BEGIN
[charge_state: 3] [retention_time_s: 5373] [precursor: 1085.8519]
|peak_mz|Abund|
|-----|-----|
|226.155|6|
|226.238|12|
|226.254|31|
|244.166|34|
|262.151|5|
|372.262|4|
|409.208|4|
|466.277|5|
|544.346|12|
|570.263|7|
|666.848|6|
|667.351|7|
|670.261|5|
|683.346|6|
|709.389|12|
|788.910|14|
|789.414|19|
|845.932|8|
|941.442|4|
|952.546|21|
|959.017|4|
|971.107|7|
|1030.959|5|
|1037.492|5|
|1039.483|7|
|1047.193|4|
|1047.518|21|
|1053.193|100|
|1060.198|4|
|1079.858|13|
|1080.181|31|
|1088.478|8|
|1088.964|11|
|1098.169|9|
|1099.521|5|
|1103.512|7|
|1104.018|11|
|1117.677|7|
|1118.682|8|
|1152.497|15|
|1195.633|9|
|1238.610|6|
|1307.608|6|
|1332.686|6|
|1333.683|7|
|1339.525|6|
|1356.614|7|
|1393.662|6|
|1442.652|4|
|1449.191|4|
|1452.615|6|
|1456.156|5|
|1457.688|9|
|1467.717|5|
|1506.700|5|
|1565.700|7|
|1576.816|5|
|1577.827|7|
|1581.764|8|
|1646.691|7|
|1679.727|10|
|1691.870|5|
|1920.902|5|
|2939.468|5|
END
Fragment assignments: y2 = 244.166 | y3 = 372.262 | y5 = 544.346 | y9 = 952.546 | y11 = 1195.633 | y12 = 1332.686 | y12^2+ = 666.848 | y14 = 1576.816 | y14^2+ = 788.910 | y15^2+ = 845.932 | y17^2+ = 959.017 | b12 = 1339.525 | b12^2+ = 670.261 | b13 = 1452.615 | b14 = 1565.700 | b15 = 1679.727 | b18^2+ = 1030.959 | b19^2+ = 1088.478 | b20^2+ = 1152.497 | b24^2+ = 1356.614 | b26^2+ = 1442.652 | b27^2+ = 1506.700 | y2-18 = 226.155 | b6-98 = 570.263 | b7-98 = 683.346 | b14-98 = 1467.717 | b15-98 = 1581.764 | b19-98^2+ = 1039.483 | b20-98^2+ = 1103.512 | b24-98^2+ = 1307.608 | b26-98^2+ = 1393.662 | b27-98^2+ = 1457.688 | p-98^3+ = 1053.193 | p-18^3+ = 1079.858 | p-17^3+ = 1080.181 | int(PPVD) = 409.208 | y12^2+ isotope = 667.351 | y14^2+ isotope = 789.414 | b20-98^2+ isotope = 1104.018 | y12 isotope = 1333.683 | y14 isotope = 1577.827
Proposed sequence: DASRAS(ph)LGNEEELINPFHDQPPVDTAKPK - tentative; DAS(ph)RASLGNEEELINPFHDQPPVDTAKPK - doubtful

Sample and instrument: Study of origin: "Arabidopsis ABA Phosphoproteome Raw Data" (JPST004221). The sample comes from Arabidopsis thaliana. Sample conditions: strain: Col-0; genotype: wild type; material: shoot; treatment: abscisic acid (ABA); dose: 50 µM; time: 90 min; extract: phosphopeptide enrichment (HAMMOC). Enzymatic digestion was performed using trypsin. Fragment spectra were generated by HCD and measured on Q Exactive.